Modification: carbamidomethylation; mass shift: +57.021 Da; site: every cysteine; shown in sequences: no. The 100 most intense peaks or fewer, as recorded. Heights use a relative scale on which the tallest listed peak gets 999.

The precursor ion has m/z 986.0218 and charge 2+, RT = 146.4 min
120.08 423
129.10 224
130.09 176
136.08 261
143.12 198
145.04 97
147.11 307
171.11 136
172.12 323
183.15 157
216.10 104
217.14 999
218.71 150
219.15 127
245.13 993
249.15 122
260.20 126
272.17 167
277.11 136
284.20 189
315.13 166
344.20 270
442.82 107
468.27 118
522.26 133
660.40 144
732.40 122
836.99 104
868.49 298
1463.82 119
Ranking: {"MLVFGQDQAIHALAESIK": 0.90}
Modified residues: none
Monoisotopic mass: 1970.0295 Da
Mass error: -0.2 ppm
Protein: ATP-dependent Clp protease ATP-binding subunit (clpA, B4EV83)
Protein's organism: Proteus mirabilis
Fragment matches: 120.08 imm(F), 129.10 y1-H2O, 130.09 y1-NH3, 147.11 y1, 217.14 a2, 245.13 b2, 260.20 y2, 315.13 internal DQA, 344.20 b3, 660.40 y6, 868.49 y8

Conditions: Species in the dataset: Candida albicans and Proteus mirabilis HI4320. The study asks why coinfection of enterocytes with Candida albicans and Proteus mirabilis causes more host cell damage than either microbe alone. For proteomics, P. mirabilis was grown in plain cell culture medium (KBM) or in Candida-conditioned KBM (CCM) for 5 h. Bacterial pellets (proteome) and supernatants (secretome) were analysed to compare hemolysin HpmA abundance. Sample details: strain: HI4320; medium: KBM cell culture medium; treatment: none (unconditioned medium); time: 5 h. Proteolytic enzyme: trypsin. MS/MS acquired on Q Exactive HF.